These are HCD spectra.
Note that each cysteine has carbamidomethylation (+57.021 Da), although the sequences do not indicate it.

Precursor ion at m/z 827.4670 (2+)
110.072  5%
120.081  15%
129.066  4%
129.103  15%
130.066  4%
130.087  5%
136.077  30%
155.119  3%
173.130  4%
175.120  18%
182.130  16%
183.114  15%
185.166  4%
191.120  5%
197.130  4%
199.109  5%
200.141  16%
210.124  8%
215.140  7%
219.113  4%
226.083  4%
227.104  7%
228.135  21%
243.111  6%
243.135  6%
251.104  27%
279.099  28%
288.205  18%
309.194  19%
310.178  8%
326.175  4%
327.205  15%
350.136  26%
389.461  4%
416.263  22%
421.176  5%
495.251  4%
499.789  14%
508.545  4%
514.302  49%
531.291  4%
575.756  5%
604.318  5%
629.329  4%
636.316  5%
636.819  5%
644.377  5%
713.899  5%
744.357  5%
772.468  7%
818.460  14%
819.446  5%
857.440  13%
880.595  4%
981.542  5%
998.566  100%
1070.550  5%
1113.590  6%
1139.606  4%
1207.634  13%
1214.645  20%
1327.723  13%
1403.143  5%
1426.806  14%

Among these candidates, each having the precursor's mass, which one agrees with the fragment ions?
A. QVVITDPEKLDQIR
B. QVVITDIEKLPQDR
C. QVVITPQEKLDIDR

Which one? A, QVVITDPEKLDQIR. b and y ions that find a matching peak: 15 for A, 10 for B and 8 for C.

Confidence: 0.99
Peaks accounted for:
998.566 y8
416.263 y3
228.135 b2
1214.645 y10
309.194 b3-H2O
288.205 y2
175.120 y1
200.141 a2
327.205 b3
1426.806 y12
818.460 p-H2O 2+
499.789 y8 2+
1327.723 y11
210.124 b2-H2O
310.178 b3-NH3
772.468 y6
227.104 internal PE
215.140 internal IT
1113.590 y9
644.377 y5
199.109 internal PE-CO
713.899 y12 2+
981.542 y8-NH3
531.291 y4
197.130 internal IT-H2O